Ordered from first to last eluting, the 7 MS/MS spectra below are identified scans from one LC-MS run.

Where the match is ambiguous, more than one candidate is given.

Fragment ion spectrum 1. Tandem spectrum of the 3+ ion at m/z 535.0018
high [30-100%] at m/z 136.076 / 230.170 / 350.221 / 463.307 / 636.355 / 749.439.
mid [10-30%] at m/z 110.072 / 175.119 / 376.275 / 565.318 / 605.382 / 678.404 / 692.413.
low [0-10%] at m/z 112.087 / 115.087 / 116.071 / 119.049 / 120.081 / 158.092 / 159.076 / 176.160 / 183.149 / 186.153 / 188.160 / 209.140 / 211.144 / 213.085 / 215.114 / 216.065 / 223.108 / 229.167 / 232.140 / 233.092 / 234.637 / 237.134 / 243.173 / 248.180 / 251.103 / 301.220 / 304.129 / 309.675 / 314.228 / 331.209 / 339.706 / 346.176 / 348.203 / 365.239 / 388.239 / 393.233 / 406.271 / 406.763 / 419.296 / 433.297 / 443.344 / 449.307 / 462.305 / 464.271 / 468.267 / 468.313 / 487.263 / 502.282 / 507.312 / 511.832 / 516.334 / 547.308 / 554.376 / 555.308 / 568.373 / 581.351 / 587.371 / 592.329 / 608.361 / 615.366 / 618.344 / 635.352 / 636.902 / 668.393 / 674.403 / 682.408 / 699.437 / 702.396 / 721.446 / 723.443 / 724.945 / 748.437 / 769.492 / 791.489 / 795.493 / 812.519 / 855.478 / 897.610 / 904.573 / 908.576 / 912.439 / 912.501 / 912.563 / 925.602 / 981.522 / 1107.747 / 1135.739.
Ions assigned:
ion	m/z
y1+	175.119
y2+	232.140
y3+	331.209
y4+	468.267
y4++	234.637
y5+	581.351
y6+	678.404
y6++	339.706
y7+	791.489
y8+	904.573
b2++	243.173
b4+	699.437
b4++	350.221
b5+	812.519
b5++	406.763
b6+	925.602
b6++	463.307
b7++	511.832
b8+	1135.739
b8++	568.373
b9++	636.902
y1-NH3+	158.092
y2-NH3+	215.114
b2-NH3+	468.313
b4-NH3+	682.408
b5-NH3+	795.493
b6-NH3+	908.576
a6+	897.610
a8+	1107.747
int PLH	348.203
imm H	110.072
imm R-NH3	112.087
cleaved tag	230.170
First choice: (tmt)-VRVDLLPLHVGR
Probability: 0.99
Monoisotopic mass: 1601.9932 Da
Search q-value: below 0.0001
Protein match: Protein-glutamine gamma-glutamyltransferase 2 (TGM2, A0A9L0SHK9)
Residues: 590-601
Organism: Equus caballus
Precursor neutral mass: 1601.984 Da
Probably mixed in: (tmt)-YATALYSAASK(tmt), 3+, precursor 535.30. Ions: y1+ 376.275, b2+ 464.271, b3+ 565.318, y4+ 605.382, b4+ 636.355, y5+ 692.413, b5+ 749.439, y6+ 855.478, b6+ 912.501

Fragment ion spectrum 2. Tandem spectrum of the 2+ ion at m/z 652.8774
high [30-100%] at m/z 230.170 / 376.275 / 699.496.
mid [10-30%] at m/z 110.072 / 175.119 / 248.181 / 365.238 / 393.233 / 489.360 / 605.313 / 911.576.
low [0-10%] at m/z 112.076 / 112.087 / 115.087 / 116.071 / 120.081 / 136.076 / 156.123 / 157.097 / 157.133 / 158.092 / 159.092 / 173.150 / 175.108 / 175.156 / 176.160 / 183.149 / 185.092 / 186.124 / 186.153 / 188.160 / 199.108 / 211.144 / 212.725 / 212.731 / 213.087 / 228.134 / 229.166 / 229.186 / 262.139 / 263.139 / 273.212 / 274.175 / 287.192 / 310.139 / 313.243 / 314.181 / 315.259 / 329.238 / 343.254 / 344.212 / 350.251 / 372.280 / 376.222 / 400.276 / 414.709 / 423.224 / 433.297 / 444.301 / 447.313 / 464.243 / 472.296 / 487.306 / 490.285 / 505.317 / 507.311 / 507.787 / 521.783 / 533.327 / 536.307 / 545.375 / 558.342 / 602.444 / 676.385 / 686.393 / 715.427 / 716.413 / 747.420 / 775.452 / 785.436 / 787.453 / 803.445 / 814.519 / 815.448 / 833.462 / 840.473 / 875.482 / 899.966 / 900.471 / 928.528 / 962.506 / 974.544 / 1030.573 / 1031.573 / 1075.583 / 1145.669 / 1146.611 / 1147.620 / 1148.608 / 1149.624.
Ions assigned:
ion	m/z
y1+	175.119
y8+	686.393
y9+	833.462
y10+	962.506
b1+	343.254
b2+	472.296
b4+	676.385
b5+	747.420
b7+	875.482
b8+	974.544
b9+	1031.573
y1-NH3+	158.092
y3-NH3+	314.181
a1+	315.259
a2+	444.301
imm R-NH3	112.087
imm F	120.081
cleaved tag	230.170
First choice: (tmt)-LEFGAGAVGVR
Probability: 0.90
Monoisotopic mass: 1303.7451 Da
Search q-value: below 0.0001
Protein match: Carnosine synthase 1 (CARNS1, A0A5F5PTY9)
Residues: 677-687
Organism: Equus caballus
Precursor neutral mass: 1303.740 Da
Probably mixed in: (tmt)-YPDPLIK(tmt), 2+, precursor 652.40. Ions: y1+ 376.275, y2+ 489.360, b2+ 490.285, y3+ 602.444, b3+ 605.313, y4+ 699.496, y5+ 814.519, b5+ 815.448, y6+ 911.576, b6+ 928.528

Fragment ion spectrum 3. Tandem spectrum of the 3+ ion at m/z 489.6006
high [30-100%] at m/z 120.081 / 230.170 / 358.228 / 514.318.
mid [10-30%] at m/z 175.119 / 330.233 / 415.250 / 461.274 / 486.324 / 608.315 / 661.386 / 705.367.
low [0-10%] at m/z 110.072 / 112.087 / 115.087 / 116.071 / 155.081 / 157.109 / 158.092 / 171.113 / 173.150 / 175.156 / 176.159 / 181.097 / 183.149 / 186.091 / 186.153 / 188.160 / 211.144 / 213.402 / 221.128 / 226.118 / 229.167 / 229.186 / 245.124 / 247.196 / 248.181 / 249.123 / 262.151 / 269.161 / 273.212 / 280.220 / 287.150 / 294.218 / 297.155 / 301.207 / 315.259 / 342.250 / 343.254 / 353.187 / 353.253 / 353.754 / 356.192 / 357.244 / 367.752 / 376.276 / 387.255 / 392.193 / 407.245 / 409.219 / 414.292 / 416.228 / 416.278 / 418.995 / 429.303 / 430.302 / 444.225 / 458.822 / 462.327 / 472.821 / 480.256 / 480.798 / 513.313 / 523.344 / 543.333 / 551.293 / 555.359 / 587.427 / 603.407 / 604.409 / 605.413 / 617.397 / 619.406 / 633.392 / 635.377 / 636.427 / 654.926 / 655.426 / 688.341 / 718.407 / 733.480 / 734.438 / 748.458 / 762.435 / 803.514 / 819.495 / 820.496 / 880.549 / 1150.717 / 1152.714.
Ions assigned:
ion	m/z
y1+	175.119
y2+	262.151
y3+	409.219
y4+	480.256
y5+	551.293
y6+	608.315
y7+	705.367
y7++	353.187
b1+	301.207
b2+	358.228
b3+	415.250
b4+	514.318
b5+	661.386
b6+	762.435
y1-H2O+	157.109
y1-NH3+	158.092
y2-NH3+	245.124
y3-NH3+	392.193
y7-NH3+	688.341
a1+	273.212
a2+	330.233
a3+	387.255
a4+	486.324
a5+	633.392
a6+	734.438
int PG	155.081
int FT-CO	221.128
int PGA	226.118
int FT	249.123
int PGAA	297.155
int PGAAF	444.225
imm R-NH3	112.087
imm F	120.081
cleaved tag	230.170
First choice: (tmt)-AGGVFTPGAAFSR
Probability: 0.99
Monoisotopic mass: 1465.7881 Da
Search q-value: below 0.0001
Precursor neutral mass: 1465.780 Da

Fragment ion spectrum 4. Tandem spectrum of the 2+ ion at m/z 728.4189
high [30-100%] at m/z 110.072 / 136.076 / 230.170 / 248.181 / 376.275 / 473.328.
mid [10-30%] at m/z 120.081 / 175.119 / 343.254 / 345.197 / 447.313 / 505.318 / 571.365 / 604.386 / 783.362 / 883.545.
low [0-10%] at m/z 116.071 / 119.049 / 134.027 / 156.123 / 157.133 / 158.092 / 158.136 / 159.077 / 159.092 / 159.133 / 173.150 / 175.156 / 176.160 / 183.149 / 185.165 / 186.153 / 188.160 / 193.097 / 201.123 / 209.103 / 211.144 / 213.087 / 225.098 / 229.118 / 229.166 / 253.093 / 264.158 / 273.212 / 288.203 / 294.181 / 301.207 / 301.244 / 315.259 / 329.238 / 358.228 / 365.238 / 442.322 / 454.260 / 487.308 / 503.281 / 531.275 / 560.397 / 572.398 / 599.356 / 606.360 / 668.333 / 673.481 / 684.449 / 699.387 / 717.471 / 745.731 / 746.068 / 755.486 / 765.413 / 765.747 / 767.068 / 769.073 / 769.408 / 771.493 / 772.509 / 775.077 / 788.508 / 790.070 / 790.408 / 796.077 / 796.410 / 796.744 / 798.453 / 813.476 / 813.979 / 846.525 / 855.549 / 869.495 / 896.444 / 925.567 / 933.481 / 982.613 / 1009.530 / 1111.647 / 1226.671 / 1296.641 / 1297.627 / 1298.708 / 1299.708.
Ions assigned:
ion	m/z
y1+	376.275
y2+	447.313
y3+	560.397
y4+	673.481
y5+	788.508
y6+	925.567
y7+	1111.647
b1+	345.197
b2+	531.275
b3+	668.333
b4+	783.362
b5+	896.444
b6+	1009.530
a2+	503.281
imm H	110.072
imm W	159.092
cleaved tag	230.170
First choice: (tmt)-DWHDLIAK(tmt)
Probability: 0.99
Monoisotopic mass: 1454.8287 Da
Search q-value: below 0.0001
Protein match: Nebulin (NEB, F6U1P4)
Residues: 1295-1302
Organism: Equus caballus
Precursor neutral mass: 1454.823 Da
Probably mixed in: (tmt)-LVEIAQVPK(tmt), 2+, precursor 727.96. Ions: b2+ 442.322, y2+ 473.328, b3+ 571.365, y3+ 572.398, b4+ 684.449, b5+ 755.486, y5+ 771.493, b6+ 883.545, b7+ 982.613

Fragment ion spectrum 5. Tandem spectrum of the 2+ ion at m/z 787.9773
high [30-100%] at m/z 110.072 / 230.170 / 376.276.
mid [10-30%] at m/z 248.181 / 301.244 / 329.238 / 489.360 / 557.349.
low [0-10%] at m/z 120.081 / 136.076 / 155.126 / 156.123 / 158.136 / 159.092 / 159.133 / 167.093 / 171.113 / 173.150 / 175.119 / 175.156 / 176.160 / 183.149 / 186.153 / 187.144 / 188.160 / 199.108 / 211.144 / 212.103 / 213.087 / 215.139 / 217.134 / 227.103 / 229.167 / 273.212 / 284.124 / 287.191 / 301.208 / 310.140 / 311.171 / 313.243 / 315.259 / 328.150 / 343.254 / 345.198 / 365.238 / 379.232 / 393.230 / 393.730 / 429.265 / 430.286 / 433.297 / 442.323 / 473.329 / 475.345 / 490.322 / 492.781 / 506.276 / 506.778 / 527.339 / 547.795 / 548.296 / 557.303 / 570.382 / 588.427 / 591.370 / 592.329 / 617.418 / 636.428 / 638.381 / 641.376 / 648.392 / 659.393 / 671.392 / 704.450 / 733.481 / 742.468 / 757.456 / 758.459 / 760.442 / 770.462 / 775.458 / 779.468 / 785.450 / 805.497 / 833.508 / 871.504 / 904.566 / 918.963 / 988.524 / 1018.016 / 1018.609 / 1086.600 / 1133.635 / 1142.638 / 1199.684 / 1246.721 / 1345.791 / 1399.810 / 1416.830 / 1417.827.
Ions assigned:
ion	m/z
y1+	376.276
y2+	489.360
y3+	617.418
y4+	704.450
y5+	805.497
y6+	904.566
y7+	1018.609
y8+	1133.635
y9+	1246.721
b1+	329.238
b2+	442.323
b3+	557.349
b4+	671.392
b5+	770.462
b6+	871.504
b8+	1086.600
b9+	1199.684
a1+	301.244
a5+	742.468
precursor-NH3++	779.468
cleaved tag	230.170
First choice: (tmt)-VLDNVTSQLK(tmt)
Probability: 0.99
Monoisotopic mass: 1573.9445 Da
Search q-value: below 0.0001
Precursor neutral mass: 1573.940 Da

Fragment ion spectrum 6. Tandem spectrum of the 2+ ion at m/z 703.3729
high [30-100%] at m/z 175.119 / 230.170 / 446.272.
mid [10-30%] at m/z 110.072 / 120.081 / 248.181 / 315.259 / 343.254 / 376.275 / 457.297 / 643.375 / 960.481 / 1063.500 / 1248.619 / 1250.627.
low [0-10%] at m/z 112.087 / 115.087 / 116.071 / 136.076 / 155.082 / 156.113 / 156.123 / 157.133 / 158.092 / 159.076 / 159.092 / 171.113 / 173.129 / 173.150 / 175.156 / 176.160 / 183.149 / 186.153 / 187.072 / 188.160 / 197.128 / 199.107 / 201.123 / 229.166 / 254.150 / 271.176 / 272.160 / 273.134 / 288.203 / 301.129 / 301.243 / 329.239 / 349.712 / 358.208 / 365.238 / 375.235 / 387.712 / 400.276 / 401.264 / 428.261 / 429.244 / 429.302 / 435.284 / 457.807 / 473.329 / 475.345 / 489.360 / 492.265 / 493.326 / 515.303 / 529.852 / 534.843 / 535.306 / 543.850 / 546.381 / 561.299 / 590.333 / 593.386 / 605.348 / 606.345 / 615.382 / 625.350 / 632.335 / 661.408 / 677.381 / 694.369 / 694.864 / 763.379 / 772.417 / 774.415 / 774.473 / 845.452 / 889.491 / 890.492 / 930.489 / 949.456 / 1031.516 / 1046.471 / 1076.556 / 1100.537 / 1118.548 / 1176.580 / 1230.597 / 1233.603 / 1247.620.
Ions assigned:
ion	m/z
y1+	175.119
y2+	288.203
y3+	375.235
y4+	446.272
y5+	561.299
y6+	632.335
y7+	763.379
y8+	949.456
y9+	1063.500
b1+	343.254
b2+	457.297
b3+	643.375
b4+	774.415
b5+	845.452
b6+	960.481
b7+	1031.516
b8+	1118.548
y1-NH3+	158.092
y2-NH3+	271.176
y3-NH3+	358.208
y4-H2O+	428.261
y4-NH3+	429.244
y9-NH3+	1046.471
b8-H2O+	1100.537
a1+	315.259
a2+	429.302
a3+	615.382
precursor-H2O++	694.369
precursor-NH3++	694.864
int ASL-H2O	254.150
int ASL	272.160
imm R-NH3	112.087
imm W	159.092
cleaved tag	230.170
First choice: (tmt)-LNWMADASLR
Probability: 0.99
Monoisotopic mass: 1404.7387 Da
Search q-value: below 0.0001
Protein match: Malonyl-CoA decarboxylase, mitochondrial (MLYCD, F6UPW1)
Residues: 435-444
Organism: Equus caballus
Precursor neutral mass: 1404.731 Da

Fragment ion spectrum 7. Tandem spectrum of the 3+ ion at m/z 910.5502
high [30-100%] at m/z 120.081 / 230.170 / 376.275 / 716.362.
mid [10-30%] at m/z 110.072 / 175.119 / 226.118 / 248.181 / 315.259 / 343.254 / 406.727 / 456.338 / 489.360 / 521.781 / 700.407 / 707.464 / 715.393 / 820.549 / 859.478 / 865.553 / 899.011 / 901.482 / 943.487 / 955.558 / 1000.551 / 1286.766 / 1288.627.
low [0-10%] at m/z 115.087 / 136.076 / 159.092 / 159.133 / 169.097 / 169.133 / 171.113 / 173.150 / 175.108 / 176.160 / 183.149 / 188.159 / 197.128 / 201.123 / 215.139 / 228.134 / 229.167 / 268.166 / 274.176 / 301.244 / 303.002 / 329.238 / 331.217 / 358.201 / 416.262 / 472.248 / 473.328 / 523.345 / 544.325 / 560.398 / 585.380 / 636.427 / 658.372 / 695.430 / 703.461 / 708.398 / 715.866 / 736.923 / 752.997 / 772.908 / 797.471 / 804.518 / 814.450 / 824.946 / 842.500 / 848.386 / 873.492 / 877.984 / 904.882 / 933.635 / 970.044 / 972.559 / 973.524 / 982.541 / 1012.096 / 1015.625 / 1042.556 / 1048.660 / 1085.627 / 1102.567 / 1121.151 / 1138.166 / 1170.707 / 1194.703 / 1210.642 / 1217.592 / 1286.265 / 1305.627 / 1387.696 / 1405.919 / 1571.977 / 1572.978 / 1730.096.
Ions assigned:
ion	m/z
y1+	376.275
y2+	489.360
y3+	560.398
y4+	707.464
y5+	820.549
y6+	933.635
y7+	1048.660
y8+	1405.919
y8++	703.461
y9++	752.997
y11+	1730.096
y11++	865.553
y14++	1015.625
b1+	343.254
b2+	456.338
b3+	585.380
b4+	700.407
b5+	814.450
b6+	901.482
b7+	1000.551
b12++	899.011
b13++	955.558
b14++	1012.096
b15++	1085.627
b16++	1121.151
b7-H2O+	982.541
a1+	315.259
a6+	873.492
a7+	972.559
precursor-NH3+++	904.882
int PQVK(tmt)D	797.471
imm F	120.081
cleaved tag	230.170
First choice: (tmt)-ILEDNSVPQVK(tmt)DIIFAIK(tmt)
Probability: 0.99
Monoisotopic mass: 2728.6347 Da
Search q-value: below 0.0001
Precursor neutral mass: 2728.629 Da

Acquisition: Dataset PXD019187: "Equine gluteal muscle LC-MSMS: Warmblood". Sample organism: Equus caballus. Sample details: strain: Warmblood; material: gluteus medius muscle; mixed groups: myofibrillar myopathy and control horses in one TMT10 set; extract: RIPA buffer protein extract, tryptic peptides. Enzyme: trypsin. The spectra were recorded on Q Exactive HF.